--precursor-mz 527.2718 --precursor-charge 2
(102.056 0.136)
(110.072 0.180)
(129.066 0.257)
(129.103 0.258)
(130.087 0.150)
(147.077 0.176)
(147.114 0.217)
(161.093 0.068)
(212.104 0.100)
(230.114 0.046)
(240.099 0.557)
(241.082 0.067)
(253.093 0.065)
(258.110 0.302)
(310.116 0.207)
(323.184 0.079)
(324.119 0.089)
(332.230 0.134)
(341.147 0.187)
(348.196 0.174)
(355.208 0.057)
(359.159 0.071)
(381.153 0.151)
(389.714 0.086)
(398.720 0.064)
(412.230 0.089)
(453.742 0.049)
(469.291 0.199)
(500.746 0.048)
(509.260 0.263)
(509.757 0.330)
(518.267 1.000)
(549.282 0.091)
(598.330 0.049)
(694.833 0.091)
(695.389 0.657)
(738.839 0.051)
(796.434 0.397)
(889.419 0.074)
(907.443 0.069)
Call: EQTPEHGKK
Probability correct: 99%
Mods: none | Molecular formula: C44H72N14O16 | Protein match: Ribosomal L1 domain-containing protein 1 (RSL1D1, O76021) | Protein positions: 338-346 | Species: Homo sapiens | Neutral mass: 1052.529 Da
Fragment assignments: 102.056 [a1] | 110.072 [immonium H] | 129.103 [y1-18] | 130.087 [y1-17] | 147.114 [y1] | 230.114 [a2] | 240.099 [b2-18] | 241.082 [b2-17] | 258.110 [b2] | 323.184 [internal HGK] | 332.230 [y3] | 341.147 [b3-18] | 348.196 [y6(2+)] | 359.159 [b3] | 389.714 [y7-18(2+)] | 398.720 [y7(2+)] | 453.742 [y8-18(2+)] | 469.291 [y4] | 518.267 [prec-18(2+)] | 549.282 [internal PEHGK] | 598.330 [y5] | 695.389 [y6] | 796.434 [y7] | 889.419 [b8-18] | 907.443 [b8]

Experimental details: Species sampled: Homo sapiens. Sample conditions: material: cell line; clinical group: cervical cancer; strain: ME180. Cleaved with trypsin. MS/MS fragmentation: HCD.